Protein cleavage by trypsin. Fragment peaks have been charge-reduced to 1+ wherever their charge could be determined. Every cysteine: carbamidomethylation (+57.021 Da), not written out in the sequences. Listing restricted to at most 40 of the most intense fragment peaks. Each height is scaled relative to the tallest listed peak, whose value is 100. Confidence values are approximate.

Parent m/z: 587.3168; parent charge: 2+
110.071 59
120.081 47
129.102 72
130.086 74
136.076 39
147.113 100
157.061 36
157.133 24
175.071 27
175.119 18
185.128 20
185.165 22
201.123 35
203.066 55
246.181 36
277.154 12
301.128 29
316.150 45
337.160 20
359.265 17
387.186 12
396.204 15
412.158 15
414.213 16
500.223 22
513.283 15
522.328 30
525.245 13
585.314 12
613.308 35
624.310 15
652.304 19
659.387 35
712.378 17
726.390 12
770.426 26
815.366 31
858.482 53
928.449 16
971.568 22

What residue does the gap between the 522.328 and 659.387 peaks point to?
A residue mass of 137.059, that of histidine (H), matches the observed gap of 137.059.

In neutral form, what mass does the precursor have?
By the relation M = (m/z − 1.00728) × 2, M is 1172.619 Da.

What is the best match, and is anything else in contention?
SDLAQHYLVK, 0.99

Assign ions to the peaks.
y1 147.113
y2 246.181
y3 359.265
y4 522.328
y5 659.387
y7 858.482
y8 971.568
b2 203.066
b3 316.150
b4 387.186
b6 652.304
b7 815.366
b8 928.449
y1-18 129.102
y1-17 130.086
y6-17 770.426
a2 175.071
a6 624.310
int LA-28 157.133
int LA 185.128
int YL 277.154
int HY 301.128
int AQH 337.160
int HYL 414.213
int AQHY 500.223
int HYLV 513.283
Imm-H 110.071
Imm-Y 136.076

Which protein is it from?
T-complex protein 1 subunit gamma (LOC118274007, A0A2H1VVJ7, Spodoptera frugiperda), residues 298 to 307 (not unique: other genes encoding it, 1).

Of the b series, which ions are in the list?
b2, b3, b4, b6, b7 and b8.

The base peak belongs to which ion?
m/z 147.113 is labelled y1, which refers to the last residue (K), charge 1+.

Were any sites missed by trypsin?
No site was missed.